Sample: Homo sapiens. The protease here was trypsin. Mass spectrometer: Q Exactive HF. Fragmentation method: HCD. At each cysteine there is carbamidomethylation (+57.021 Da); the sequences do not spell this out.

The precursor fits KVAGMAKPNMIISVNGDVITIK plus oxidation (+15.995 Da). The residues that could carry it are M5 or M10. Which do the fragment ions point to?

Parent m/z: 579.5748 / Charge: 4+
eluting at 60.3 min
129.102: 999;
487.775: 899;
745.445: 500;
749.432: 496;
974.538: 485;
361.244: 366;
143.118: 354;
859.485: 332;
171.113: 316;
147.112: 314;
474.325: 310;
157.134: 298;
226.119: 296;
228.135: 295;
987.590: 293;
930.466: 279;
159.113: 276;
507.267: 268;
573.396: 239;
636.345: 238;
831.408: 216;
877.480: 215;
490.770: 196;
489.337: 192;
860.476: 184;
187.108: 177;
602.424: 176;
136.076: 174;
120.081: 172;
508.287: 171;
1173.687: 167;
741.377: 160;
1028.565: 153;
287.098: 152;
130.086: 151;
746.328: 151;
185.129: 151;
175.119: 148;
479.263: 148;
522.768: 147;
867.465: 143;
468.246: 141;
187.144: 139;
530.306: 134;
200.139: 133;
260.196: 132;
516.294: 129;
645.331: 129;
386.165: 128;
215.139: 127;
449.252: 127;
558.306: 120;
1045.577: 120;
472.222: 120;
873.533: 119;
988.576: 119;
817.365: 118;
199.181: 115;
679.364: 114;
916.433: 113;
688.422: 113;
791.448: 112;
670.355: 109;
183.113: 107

Checked against b9 2+ at 449.252 and b6 at 558.306: M10 fits, no fit for M5. The modification sits at M10, so the peptide is KVAGMAKPNM[Oxidation]IISVNGDVITIK.

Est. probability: 0.98
Interpreted peaks: 129.102 [y1-H2O], 130.086 [y1-NH3], 147.112 [y1], 228.135 [internal VAG], 260.196 [y2], 287.098 [internal NGD], 361.244 [y3], 386.165 [internal VNGD], 449.252 [b9 2+], 472.222 [internal PNM[Oxidation]I], 474.325 [y4], 522.768 [b10 2+], 530.306 [a6], 558.306 [b6], 573.396 [y5], 670.355 [b13-H2O 2+], 679.364 [b13 2+], 688.422 [y6], 745.445 [y7], 859.485 [y8], 1045.577 [y10]